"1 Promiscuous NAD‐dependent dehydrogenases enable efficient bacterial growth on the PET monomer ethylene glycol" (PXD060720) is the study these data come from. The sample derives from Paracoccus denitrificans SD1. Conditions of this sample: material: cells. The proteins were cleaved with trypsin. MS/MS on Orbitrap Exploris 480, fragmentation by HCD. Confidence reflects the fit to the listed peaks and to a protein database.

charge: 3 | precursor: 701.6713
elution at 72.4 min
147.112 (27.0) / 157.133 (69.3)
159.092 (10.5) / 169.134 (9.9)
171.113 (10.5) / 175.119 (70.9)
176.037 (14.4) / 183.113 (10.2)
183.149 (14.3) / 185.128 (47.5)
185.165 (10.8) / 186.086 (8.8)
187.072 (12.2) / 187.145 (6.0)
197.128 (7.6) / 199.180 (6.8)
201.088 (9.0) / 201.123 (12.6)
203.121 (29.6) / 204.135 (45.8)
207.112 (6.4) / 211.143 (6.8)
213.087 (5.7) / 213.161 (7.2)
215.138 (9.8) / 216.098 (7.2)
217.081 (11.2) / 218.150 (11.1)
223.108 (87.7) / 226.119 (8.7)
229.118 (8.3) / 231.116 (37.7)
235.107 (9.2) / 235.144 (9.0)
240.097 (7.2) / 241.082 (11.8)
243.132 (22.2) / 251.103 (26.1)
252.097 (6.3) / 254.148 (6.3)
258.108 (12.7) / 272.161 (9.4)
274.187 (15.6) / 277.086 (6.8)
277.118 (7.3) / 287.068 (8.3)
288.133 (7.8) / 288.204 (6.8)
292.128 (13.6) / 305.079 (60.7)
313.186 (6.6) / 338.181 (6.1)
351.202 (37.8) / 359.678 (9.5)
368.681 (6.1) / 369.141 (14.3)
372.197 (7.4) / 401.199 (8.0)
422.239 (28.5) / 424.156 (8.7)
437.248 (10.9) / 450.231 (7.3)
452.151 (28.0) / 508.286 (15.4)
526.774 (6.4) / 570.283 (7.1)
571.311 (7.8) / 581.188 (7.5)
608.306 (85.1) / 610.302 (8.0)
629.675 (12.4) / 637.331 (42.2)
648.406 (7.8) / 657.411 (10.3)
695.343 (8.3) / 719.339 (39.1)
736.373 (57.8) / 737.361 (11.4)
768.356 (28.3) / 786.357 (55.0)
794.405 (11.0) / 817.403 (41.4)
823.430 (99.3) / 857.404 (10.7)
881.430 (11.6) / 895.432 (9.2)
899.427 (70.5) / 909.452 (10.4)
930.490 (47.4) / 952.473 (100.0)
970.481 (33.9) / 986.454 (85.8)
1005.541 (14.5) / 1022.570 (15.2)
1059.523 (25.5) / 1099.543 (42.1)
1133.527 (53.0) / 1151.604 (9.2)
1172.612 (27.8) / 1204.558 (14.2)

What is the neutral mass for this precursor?
2101.992 Da, calculated as (m/z − 1.00728) × 3.

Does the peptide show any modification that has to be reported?
The answer is no.

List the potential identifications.
ALSEQGAELAFSYQGEAFGK
Assignment confidence: 99%

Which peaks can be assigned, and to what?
{"147.11": "y1", "204.14": "y2", "351.20": "y3", "422.24": "y4", "608.31": "y6", "736.37": "y7", "368.68": "y7 2+", "899.43": "y8", "986.45": "y9", "1133.53": "y10", "1204.56": "y11", "185.13": "b2", "272.16": "b3", "401.20": "b4", "786.36": "b8", "970.48": "b10", "719.34": "y7-NH3", "359.68": "y7-H2O 2+", "254.15": "b3-H2O", "768.36": "b8-H2O", "881.43": "b9-H2O", "952.47": "b10-H2O", "1099.54": "b11-H2O", "157.13": "a2", "183.11": "LS-H2O internal", "186.09": "QG internal", "187.07": "GE internal", "201.09": "AE internal", "201.12": "LS internal", "207.11": "FS-CO internal", "215.14": "EL-CO internal", "217.08": "SE internal", "223.11": "SY-CO internal", "235.11": "FS internal", "240.10": "EQ-H2O internal", "243.13": "EL internal", "251.10": "SY internal", "258.11": "EQ internal", "292.13": "YQ internal"}

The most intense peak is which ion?
What appears at m/z 952.473 is b10-H2O, namely the first 10 residues (ALSEQGAELA), charge 1+ after loss of water.